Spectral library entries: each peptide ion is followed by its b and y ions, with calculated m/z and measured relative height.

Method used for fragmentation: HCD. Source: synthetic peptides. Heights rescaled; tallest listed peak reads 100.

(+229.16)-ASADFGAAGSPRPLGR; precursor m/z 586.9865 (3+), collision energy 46
(175.1190 | 28.0) (y1)
(221.6423 | 2.0) (y4²⁺)
(232.1404 | 7.0) (y2)
(301.2073 | 16.0) (b1)
(345.2245 | 3.0) (y3)
(348.2192 | 8.0) (y6²⁺)
(388.2393 | 16.0) (b2)
(391.7352 | 2.0) (y7²⁺)
(420.2459 | 2.0) (y8²⁺)
(442.2773 | 44.0) (y4)
(455.7645 | 2.0) (y9²⁺)
(459.2765 | 16.0) (b3)
(491.2831 | 1.0) (y10²⁺)
(519.7938 | 3.0) (y11²⁺)
(574.3034 | 100.0) (b4)
(593.3280 | 15.0) (y12²⁺)
(650.8415 | 1.0) (y13²⁺)
(695.4311 | 2.0) (y6)
(721.3718 | 9.0) (b5)
(729.8760 | 2.0) (y15²⁺)
(778.3933 | 33.0) (b6)
(839.4846 | 1.0) (y8)
(849.4304 | 8.0) (b7)
(910.5217 | 1.0) (y9)
(920.4675 | 2.0) (b8)
(977.4890 | 1.0) (b9)
(1038.5803 | 2.0) (y11)

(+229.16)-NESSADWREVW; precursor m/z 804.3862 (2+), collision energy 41
(205.0972 | 13.0) (y1)
(304.1656 | 3.0) (y2)
(344.2131 | 25.0) (b1)
(473.2557 | 28.0) (b2)
(560.2878 | 17.0) (b3)
(588.2858 | 4.0) (b8²⁺)
(589.3093 | 51.0) (y4)
(647.3198 | 26.0) (b4)
(652.8071 | 2.0) (b9²⁺)
(718.3569 | 19.0) (b5)
(775.3886 | 84.0) (y5)
(833.3839 | 100.0) (b6)
(890.4155 | 3.0) (y6)
(1019.4631 | 7.0) (b7)
(1048.4846 | 2.0) (y8)
(1135.5167 | 5.0) (y9)
(1264.5593 | 6.0) (y10)

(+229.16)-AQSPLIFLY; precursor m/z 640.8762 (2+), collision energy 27
(182.0812 | 4.0) (y1)
(295.1652 | 15.0) (y2)
(429.2659 | 2.0) (b2)
(442.2336 | 4.0) (y3)
(516.2979 | 5.0) (b3)
(726.4348 | 61.0) (b5)
(839.5188 | 100.0) (b6)
(986.5872 | 58.0) (b7)
(1099.6713 | 3.0) (b8)

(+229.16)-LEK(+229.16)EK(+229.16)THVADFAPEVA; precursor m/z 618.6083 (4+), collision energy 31
(189.1234 | 9.0) (y2)
(415.2187 | 5.0) (y4)
(518.6588 | 3.0) (b7³⁺)
(551.6816 | 4.0) (b8³⁺)
(575.3607 | 4.0) (b9³⁺)
(613.7029 | 31.0) (b10³⁺)
(662.7258 | 33.0) (b11³⁺)
(686.4048 | 100.0) (b12³⁺)
(718.7557 | 6.0) (b13³⁺)
(761.7699 | 50.0) (b14³⁺)
(827.0187 | 1.0) (b8²⁺)
(920.0508 | 2.0) (b10²⁺)
(993.5850 | 2.0) (b11²⁺)
(1029.1035 | 6.0) (b12²⁺)

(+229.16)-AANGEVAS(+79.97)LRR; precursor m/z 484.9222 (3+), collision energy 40
(166.1137 | 8.0) (y2²⁺)
(175.1190 | 90.0) (y1)
(222.6557 | 15.0) (y3²⁺)
(301.2073 | 23.0) (b1)
(331.2201 | 4.0) (y2)
(372.2444 | 40.0) (b2)
(486.2874 | 33.0) (b3)
(543.3088 | 78.0) (b4)
(672.3514 | 100.0) (b5)
(771.4199 | 10.0) (b6)
(842.4570 | 3.0) (b7)

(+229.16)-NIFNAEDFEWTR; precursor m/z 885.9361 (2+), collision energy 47
(175.1190 | 43.0) (y1)
(276.1666 | 10.0) (y2)
(344.2131 | 100.0) (b1)
(457.2972 | 34.0) (b2)
(462.2459 | 17.0) (y3)
(591.2885 | 3.0) (y4)
(604.3656 | 14.0) (b3)
(718.4086 | 12.0) (b4)
(738.3569 | 17.0) (y5)
(789.4457 | 4.0) (b5)
(853.3839 | 2.0) (y6)
(918.4882 | 2.0) (b6)
(1033.5151 | 6.0) (b7)

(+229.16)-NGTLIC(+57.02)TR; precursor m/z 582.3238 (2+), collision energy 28
(175.1190 | 63.0) (y1)
(276.1666 | 14.0) (y2)
(344.2131 | 49.0) (b1)
(401.2346 | 9.0) (b2)
(436.1973 | 12.0) (y3)
(502.2823 | 24.0) (b3)
(549.2814 | 15.0) (y4)
(615.3663 | 71.0) (b4)
(662.3654 | 13.0) (y5)
(728.4504 | 100.0) (b5)
(763.4131 | 11.0) (y6)
(820.4346 | 45.0) (y7)
(888.4811 | 37.0) (b6)
(989.5287 | 29.0) (b7)

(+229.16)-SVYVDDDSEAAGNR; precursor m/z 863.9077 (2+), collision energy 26
(175.1190 | 18.0) (y1)
(289.1619 | 2.0) (y2)
(317.2022 | 28.0) (b1)
(346.1833 | 6.0) (y3)
(416.2707 | 48.0) (b2)
(417.2205 | 6.0) (y4)
(488.2576 | 35.0) (y5)
(579.3340 | 33.0) (b3)
(617.3002 | 3.0) (y6)
(678.4024 | 29.0) (b4)
(704.3322 | 100.0) (y7)
(793.4293 | 60.0) (b5)
(819.3591 | 59.0) (y8)
(908.4563 | 52.0) (b6)
(934.3861 | 65.0) (y9)
(1023.4832 | 80.0) (b7)
(1049.4130 | 30.0) (y10)
(1110.5153 | 4.0) (b8)
(1148.4814 | 24.0) (y11)
(1239.5579 | 29.0) (b9)
(1310.5950 | 13.0) (b10)
(1311.5448 | 44.0) (y12)
(1381.6321 | 13.0) (b11)
(1410.6132 | 19.0) (y13)
(1438.6536 | 5.0) (b12)
(1552.6964 | 9.0) (b13)

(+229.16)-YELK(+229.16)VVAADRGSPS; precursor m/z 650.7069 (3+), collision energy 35
(203.1026 | 100.0) (y2)
(290.1347 | 5.8) (y3)
(393.2336 | 25.0) (b1)
(496.8127 | 51.9) (b4²⁺)
(503.2572 | 53.9) (y5)
(522.2761 | 36.5) (b2)
(546.3469 | 50.0) (b5²⁺)
(595.8811 | 57.7) (b6²⁺)
(618.2842 | 3.8) (y6)
(631.3997 | 36.5) (b7²⁺)
(635.3602 | 15.4) (b3)
(658.3802 | 17.3) (y11²⁺)
(666.9182 | 19.2) (b8²⁺)
(689.3213 | 13.5) (y7)
(714.9222 | 34.6) (y12²⁺)
(724.4317 | 69.2) (b9²⁺)
(760.3584 | 32.7) (y8)
(779.4435 | 21.2) (y13²⁺)
(859.4268 | 25.0) (y9)
(874.5090 | 3.8) (b12²⁺)
(958.4952 | 17.3) (y10)

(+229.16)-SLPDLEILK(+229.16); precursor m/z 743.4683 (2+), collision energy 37
(317.2022 | 88.0) (b1)
(376.2757 | 56.0) (y1)
(430.2863 | 93.0) (b2)
(489.3598 | 46.0) (y2)
(527.3391 | 1.0) (b3)
(528.8287 | 3.0) (y7²⁺)
(585.3708 | 2.0) (y8²⁺)
(602.4438 | 35.0) (y3)
(642.3660 | 65.0) (b4)
(731.4865 | 20.0) (y4)
(755.4501 | 15.0) (b5)
(844.5705 | 50.0) (y5)
(884.4927 | 47.0) (b6)
(959.5975 | 10.0) (y6)
(997.5767 | 27.0) (b7)
(1056.6503 | 100.0) (y7)
(1110.6608 | 16.0) (b8)
(1169.7343 | 12.0) (y8)

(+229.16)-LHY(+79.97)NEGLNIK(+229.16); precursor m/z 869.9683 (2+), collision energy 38
(343.2543 | 86.0) (b1)
(376.2757 | 100.0) (y1)
(480.3132 | 56.0) (b2)
(483.7178 | 3.0) (b5²⁺)
(489.3598 | 27.0) (y2)
(512.2286 | 6.0) (b6²⁺)
(568.7706 | 4.0) (b7²⁺)
(603.4027 | 33.0) (y3)
(625.7921 | 4.0) (b8²⁺)
(698.8448 | 17.0) (y9²⁺)
(716.4868 | 7.0) (y4)
(723.3428 | 17.0) (b3)
(773.5082 | 31.0) (y5)
(837.3857 | 11.0) (b4)
(902.5508 | 9.0) (y6)
(966.4283 | 12.0) (b5)
(1016.5938 | 17.0) (y7)
(1023.4498 | 8.0) (b6)
(1136.5339 | 12.0) (b7)
(1250.5768 | 12.0) (b8)
(1259.6234 | 9.0) (y8)
(1363.6609 | 6.0) (b9)
(1396.6824 | 7.0) (y9)

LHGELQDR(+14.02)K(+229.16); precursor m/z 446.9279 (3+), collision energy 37
(251.1503 | 20.0) (b2)
(273.6999 | 15.0) (y2²⁺)
(308.1717 | 1.0) (b3)
(331.2133 | 2.0) (y3²⁺)
(376.2757 | 8.0) (y1)
(395.2426 | 1.0) (y4²⁺)
(437.2143 | 2.0) (b4)
(451.7847 | 11.0) (y5²⁺)
(516.3060 | 9.0) (y6²⁺)
(544.8167 | 100.0) (y7²⁺)
(613.3462 | 7.0) (y8²⁺)

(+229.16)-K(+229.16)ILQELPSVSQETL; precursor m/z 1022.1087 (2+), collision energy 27
(132.1019 | 4.0) (y1)
(233.1496 | 8.0) (y2)
(362.1922 | 9.0) (y3)
(490.2508 | 9.0) (y4)
(577.2828 | 14.0) (y5)
(587.4281 | 11.0) (b1)
(640.9208 | 13.0) (b7²⁺)
(676.3512 | 3.0) (y6)
(684.4368 | 33.0) (b8²⁺)
(700.5121 | 10.0) (b2)
(733.9709 | 56.0) (b9²⁺)
(777.4870 | 32.0) (b10²⁺)
(813.5963 | 11.0) (b3)
(841.5163 | 33.0) (b11²⁺)
(860.4360 | 57.0) (y8)
(906.0376 | 100.0) (b12²⁺)
(941.6548 | 9.0) (b4)
(956.5614 | 52.0) (b13²⁺)
(973.5201 | 8.0) (y9)
(1070.6974 | 24.0) (b5)
(1102.5626 | 1.0) (y10)
(1183.7815 | 61.0) (b6)
(1230.6212 | 1.0) (y11)
(1367.8662 | 5.0) (b8)
(1466.9347 | 9.0) (b9)
(1553.9667 | 3.0) (b10)